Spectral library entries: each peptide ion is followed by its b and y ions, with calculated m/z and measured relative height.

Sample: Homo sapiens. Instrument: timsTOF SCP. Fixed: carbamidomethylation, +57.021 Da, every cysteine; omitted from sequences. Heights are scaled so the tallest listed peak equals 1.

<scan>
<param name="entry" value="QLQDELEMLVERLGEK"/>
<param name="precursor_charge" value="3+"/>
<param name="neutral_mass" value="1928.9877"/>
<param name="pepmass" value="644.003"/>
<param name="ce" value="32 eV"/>
<MZ>242.150 276.155 415.740 446.261 472.282 485.235 537.802 602.324 602.362 614.278 658.866 723.387 731.405 780.901 830.473 844.930 856.405 892.448 901.472 943.557 987.445 1203.640 1328.640</MZ>
<height>0.18 0.37 0.37 0.16 0.03 0.20 0.52 0.41 0.15 0.15 0.16 0.28 0.43 1.00 0.25 0.50 0.03 0.35 0.31 0.25 0.23 0.22 0.15</height>
<annotation>"b2" "y2" "y7^2+" "y4" "y8^2+" "b4" "y9^2+" "y10^2+" "y5" "b5" "y11^2+" "y12^2+" "y6" "y13^2+" "y7" "y14^2+" "b7" "b15^2+" "y15^2+" "y8" "b8" "y10" "b11"</annotation>
</scan>

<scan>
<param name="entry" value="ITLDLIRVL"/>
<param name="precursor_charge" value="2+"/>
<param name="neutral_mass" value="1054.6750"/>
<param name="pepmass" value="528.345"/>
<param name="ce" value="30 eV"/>
<MZ>387.271 500.355 556.334 613.440 728.466 841.551 942.598</MZ>
<height>0.36 1.00 0.51 0.90 0.60 0.67 0.50</height>
<annotation>"y3" "y4" "b5" "y5" "y6" "y7" "y8"</annotation>
</scan>

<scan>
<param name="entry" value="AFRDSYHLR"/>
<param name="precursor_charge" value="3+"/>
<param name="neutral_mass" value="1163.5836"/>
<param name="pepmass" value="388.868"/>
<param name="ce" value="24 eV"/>
<MZ>288.203 425.262 473.746 490.241 547.281 577.273 588.325 675.357 740.336</MZ>
<height>0.58 0.59 1.00 0.41 0.95 0.62 0.46 0.41 0.41</height>
<annotation>"y2" "y3" "y7^2+" "b4" "y8^2+" "b5" "y4" "y5" "b6"</annotation>
</scan>

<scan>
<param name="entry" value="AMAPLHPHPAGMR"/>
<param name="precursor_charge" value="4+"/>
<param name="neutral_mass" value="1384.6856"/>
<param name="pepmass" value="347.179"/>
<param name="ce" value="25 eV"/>
<MZ>363.181 434.218 531.271 668.330 765.382</MZ>
<height>0.34 0.93 0.86 0.53 1.00</height>
<annotation>"y3" "y4" "y5" "y6" "y7"</annotation>
</scan>

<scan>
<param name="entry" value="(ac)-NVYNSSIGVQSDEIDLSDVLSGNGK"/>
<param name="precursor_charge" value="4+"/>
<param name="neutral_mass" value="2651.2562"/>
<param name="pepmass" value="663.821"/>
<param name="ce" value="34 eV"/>
<MZ>419.193 838.902 888.437 973.489 1104.532 1548.739</MZ>
<height>1.00 0.49 0.58 0.80 0.57 0.57</height>
<annotation>"b3" "y16^2+" "y17^2+" "y19^2+" "b10" "y15"</annotation>
</scan>

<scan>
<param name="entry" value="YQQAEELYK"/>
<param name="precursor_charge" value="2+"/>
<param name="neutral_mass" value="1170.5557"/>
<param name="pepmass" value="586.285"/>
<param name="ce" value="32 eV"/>
<MZ>292.129 310.176 420.188 423.260 491.225 552.303 681.345 749.310 752.383 862.394 880.441 1008.500</MZ>
<height>0.69 1.00 0.20 0.35 0.47 0.23 0.27 0.45 0.48 0.38 0.61 0.05</height>
<annotation>"b2" "y2" "b3" "y3" "b4" "y4" "y5" "b6" "y6" "b7" "y7" "y8"</annotation>
</scan>

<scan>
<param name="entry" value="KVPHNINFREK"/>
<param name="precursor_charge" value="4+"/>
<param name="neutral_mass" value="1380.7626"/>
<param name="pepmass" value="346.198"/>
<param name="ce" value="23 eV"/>
<MZ>432.257 529.281 579.325 693.368 806.452 920.495</MZ>
<height>1.00 0.64 0.55 0.95 0.92 0.75</height>
<annotation>"y3" "y8^2+" "y4" "y5" "y6" "y7"</annotation>
</scan>

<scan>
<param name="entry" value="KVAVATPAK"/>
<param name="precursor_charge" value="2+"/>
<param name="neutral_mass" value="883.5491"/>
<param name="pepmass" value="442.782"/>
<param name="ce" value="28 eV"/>
<MZ>228.171 299.208 315.203 398.276 416.250 469.313 487.287 570.361 586.356 657.393 667.414 738.451 756.461</MZ>
<height>0.06 0.08 0.60 0.07 0.22 0.04 0.23 0.20 0.13 1.00 0.02 0.10 0.28</height>
<annotation>"b2" "b3" "y3" "b4" "y4" "b5" "y5" "b6" "y6" "y7" "b7" "b8" "y8"</annotation>
</scan>